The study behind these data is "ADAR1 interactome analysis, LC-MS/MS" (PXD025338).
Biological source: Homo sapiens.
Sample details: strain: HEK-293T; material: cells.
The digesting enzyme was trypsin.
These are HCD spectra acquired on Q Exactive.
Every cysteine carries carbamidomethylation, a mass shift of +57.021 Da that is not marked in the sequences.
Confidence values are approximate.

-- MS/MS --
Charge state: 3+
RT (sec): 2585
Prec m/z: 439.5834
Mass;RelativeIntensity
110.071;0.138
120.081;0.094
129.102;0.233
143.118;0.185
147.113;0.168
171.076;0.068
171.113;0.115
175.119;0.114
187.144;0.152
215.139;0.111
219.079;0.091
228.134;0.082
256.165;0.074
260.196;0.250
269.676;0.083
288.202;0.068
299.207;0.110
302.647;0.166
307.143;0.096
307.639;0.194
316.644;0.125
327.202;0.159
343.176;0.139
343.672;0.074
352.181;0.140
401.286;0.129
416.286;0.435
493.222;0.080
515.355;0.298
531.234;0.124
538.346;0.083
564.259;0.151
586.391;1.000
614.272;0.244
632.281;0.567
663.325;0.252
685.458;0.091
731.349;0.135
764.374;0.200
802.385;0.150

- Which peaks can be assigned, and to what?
  129.10: y1-H2O, 143.12: int. VA-CO, 147.11: y1, 171.11: int. VA, 219.08: a2, 228.13: int. AVG, 256.17: int. VGV, 260.20: y2, 307.64: b5-H2O^2, 316.64: b5^2, 327.20: int. VAVG, 416.29: y4, 515.36: y5, 531.23: b4, 586.39: y6, 614.27: b5-H2O, 632.28: b5, 685.46: y7, 731.35: b6, 802.39: b7

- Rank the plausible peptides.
  DMRQTVAVGVIK 99%

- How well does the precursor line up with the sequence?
  Calculated m/z: 439.5833; error: +0.1 ppm.

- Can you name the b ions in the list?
  b4, b5, b6 and b7.

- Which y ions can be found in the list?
  y1, y2, y4, y5, y6 and y7.

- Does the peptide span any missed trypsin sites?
  Yes; the enzyme missed 1, after R3.